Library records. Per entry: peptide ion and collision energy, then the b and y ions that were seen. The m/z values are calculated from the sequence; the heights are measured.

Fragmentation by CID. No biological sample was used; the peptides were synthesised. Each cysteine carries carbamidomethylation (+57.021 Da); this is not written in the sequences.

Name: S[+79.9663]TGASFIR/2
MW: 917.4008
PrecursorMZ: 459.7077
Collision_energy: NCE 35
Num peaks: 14
175.119 20 y1+
269.053 23 b2+
288.203 32 y2+
326.075 16 b3+
376.208 4 y7++
397.112 50 b4+
435.271 45 y3+
484.144 10 b5+
522.303 100 y4+
593.341 33 y5+
631.212 4 b6+
650.362 61 y6+
744.296 5 b7+
751.410 2 y7+

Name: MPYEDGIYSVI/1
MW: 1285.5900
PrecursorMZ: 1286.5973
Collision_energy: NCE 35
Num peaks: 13
392.164 2 b3+
481.266 2 y4+
521.206 6 b4+
636.233 17 b5+
651.371 6 y6+
693.255 4 b6+
766.398 4 y7+
806.339 42 b7+
895.441 1 y8+
969.402 40 b8+
1056.434 19 b9+
1058.504 3 y9+
1155.557 100 y10+

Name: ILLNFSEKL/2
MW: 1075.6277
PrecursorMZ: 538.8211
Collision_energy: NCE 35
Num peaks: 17
227.175 32 b2+
260.197 5 y2+
340.259 6 b3+
389.239 2 y3+
425.737 7 y7++
454.302 5 b4+
473.274 10 b8++
476.271 10 y4+
482.279 3 y8++
601.371 7 b5+
623.340 9 y5+
688.403 1 b6+
737.383 31 y6+
817.445 9 b7+
850.467 100 y7+
945.540 12 b8+
963.551 9 y8+

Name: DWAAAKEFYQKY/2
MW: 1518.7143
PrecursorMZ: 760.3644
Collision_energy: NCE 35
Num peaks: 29
302.114 41 b2+
310.176 36 y2+
373.151 45 b3+
386.685 1 b7++
438.235 8 y3+
439.208 6 y6++
444.188 29 b4+
503.256 2 y7++
515.225 36 b5+
538.774 3 y8++
541.751 1 b9++
574.293 14 y9++
601.298 32 y4+
605.780 3 b10++
609.811 72 y10++
643.320 7 b6+
669.828 8 b11++
702.851 100 y11++
748.366 23 y5+
772.362 23 b7+
877.409 45 y6+
919.431 45 b8+
1005.504 57 y7+
1076.541 61 y8+
1082.494 41 b9+
1147.578 52 y9+
1210.553 95 b10+
1218.615 32 y10+
1338.648 4 b11+

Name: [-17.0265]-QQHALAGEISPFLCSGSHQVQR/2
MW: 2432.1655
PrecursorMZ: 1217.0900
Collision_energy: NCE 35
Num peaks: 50
377.157 18 b3+
402.246 3 y3+
448.194 35 b4+
530.305 6 y4+
561.278 43 b5+
631.812 2 b12++
632.315 37 b6+
659.820 1 y11++
667.363 7 y5+
688.354 1 b13++
689.337 12 b7+
708.346 2 y12++
751.862 2 y13++
754.395 5 y6+
808.404 2 y14++
811.417 11 y7+
818.379 49 b8+
840.396 1 b16++
883.912 4 b17++
898.449 23 y8+
901.436 5 y16++
931.463 28 b9+
936.955 3 y17++
952.441 1 b18++
993.497 6 y18++
1016.471 2 b19++
1018.495 16 b10+
1029.015 13 y19++
1058.480 35 y9+
1066.005 1 b20++
1097.545 14 y20++
1115.548 2 b11+
1130.034 3 b21++
1161.574 2 y21++
1171.564 26 y10+
1262.616 7 b12+
1318.632 5 y11+
1375.700 11 b13+
1415.685 100 y12+
1502.717 92 y13+
1535.731 6 b14+
1615.801 33 y14+
1622.763 2 b15+
1679.785 2 b16+
1744.844 7 y15+
1766.817 3 b17+
1801.865 37 y16+
1872.902 24 y17+
1903.876 4 b18+
1985.986 8 y18+

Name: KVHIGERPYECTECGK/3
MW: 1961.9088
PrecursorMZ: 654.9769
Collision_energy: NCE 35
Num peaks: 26
228.171 3 b2+
364.165 8 y3+
365.230 6 b3+
410.743 3 b7++
459.269 3 b8++
478.314 9 b4+
493.208 3 y4+
523.700 3 y8++
535.335 3 b5+
540.801 6 b9++
572.226 8 y9++
594.255 6 y5+
605.322 10 b10++
664.378 3 b6+
714.798 8 y11++
735.862 5 b12++
743.308 100 y12++
754.286 10 y6+
799.851 86 y13++
820.479 3 b7+
868.380 95 y14++
880.398 6 b14++
883.328 3 y7+
908.909 8 b15++
917.914 50 y15++
1143.445 3 y9+

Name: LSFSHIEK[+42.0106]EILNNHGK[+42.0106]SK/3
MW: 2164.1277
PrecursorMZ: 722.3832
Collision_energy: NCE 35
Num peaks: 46
231.140 1 y4++
234.145 3 y2+
286.645 2 b5++
299.669 7 y5++
343.187 3 b6++
348.192 4 b3+
356.690 3 y6++
404.250 5 y3+
413.712 9 y7++
435.224 4 b4+
461.272 17 y4+
470.254 15 y8++
492.761 6 b8++
526.796 18 y9++
557.282 40 b9++
572.283 12 b5+
591.317 16 y10++
598.331 20 y5+
613.824 15 b10++
670.366 8 b11++
676.370 23 y11++
685.367 100 b6+
712.374 59 y6+
727.388 1 b12++
740.891 15 y12++
784.409 5 b13++
797.433 27 y13++
814.409 12 b7+
826.417 38 y7+
852.939 7 b14++
865.963 38 y14++
881.450 7 b15++
909.479 40 y15++
939.501 32 y8+
966.502 27 b16++
983.013 39 y16++
984.515 13 b8+
1010.018 15 b17++
1026.529 17 y17++
1052.585 9 y9+
1113.557 31 b9+
1181.627 4 y10+
1226.642 13 b10+
1339.726 5 b11+
1351.733 2 y11+
1567.812 2 b13+

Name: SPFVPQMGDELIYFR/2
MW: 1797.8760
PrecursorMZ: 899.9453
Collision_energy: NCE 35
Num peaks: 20
332.160 13 b3+
431.229 21 b4+
485.251 8 y3+
598.335 2 y4+
684.834 27 y11++
711.419 2 y5+
734.369 5 y12++
787.381 4 b7+
807.903 2 y13++
840.461 3 y6+
856.429 1 y14++
955.488 1 y7+
959.429 1 b9+
1012.510 8 y8+
1143.550 5 y9+
1201.556 1 b11+
1271.609 1 y10+
1314.640 5 b12+
1368.662 100 y11+
1467.730 3 y12+

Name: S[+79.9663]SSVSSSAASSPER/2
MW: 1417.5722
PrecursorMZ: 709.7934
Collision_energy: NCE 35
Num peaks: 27
255.038 9 b2+
304.162 1 y2+
342.070 7 b3+
401.214 65 y3+
402.696 8 y8++
441.138 13 b4+
488.246 97 y4+
489.728 15 y10++
528.170 10 b5+
539.262 10 y11++
575.278 73 y5+
582.778 9 y12++
615.202 3 b6+
626.294 1 y13++
646.315 53 y6+
702.234 1 b7+
717.353 26 y7+
773.271 4 b8+
804.385 26 y8+
844.308 10 b9+
891.417 43 y9+
931.340 12 b10+
978.449 100 y10+
1018.372 9 b11+
1077.517 14 y11+
1164.549 2 y12+
1244.468 4 b13+

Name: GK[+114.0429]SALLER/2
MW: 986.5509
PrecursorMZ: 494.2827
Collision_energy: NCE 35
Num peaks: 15
175.119 6 y1+
300.167 27 b2+
301.187 4 y5++
304.162 18 y2+
387.199 13 b3+
407.227 1 b7++
417.246 25 y3+
458.236 7 b4+
465.772 24 y7++
530.330 15 y4+
571.320 13 b5+
601.367 33 y5+
684.404 12 b6+
688.399 100 y6+
813.446 9 b7+

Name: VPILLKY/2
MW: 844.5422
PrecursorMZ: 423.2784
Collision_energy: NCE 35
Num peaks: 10
182.081 12 y1+
197.128 8 b2+
310.176 17 y2+
325.218 5 y5++
332.741 3 b6++
373.744 100 y6++
536.344 16 y4+
649.428 22 y5+
664.476 13 b6+
746.481 12 y6+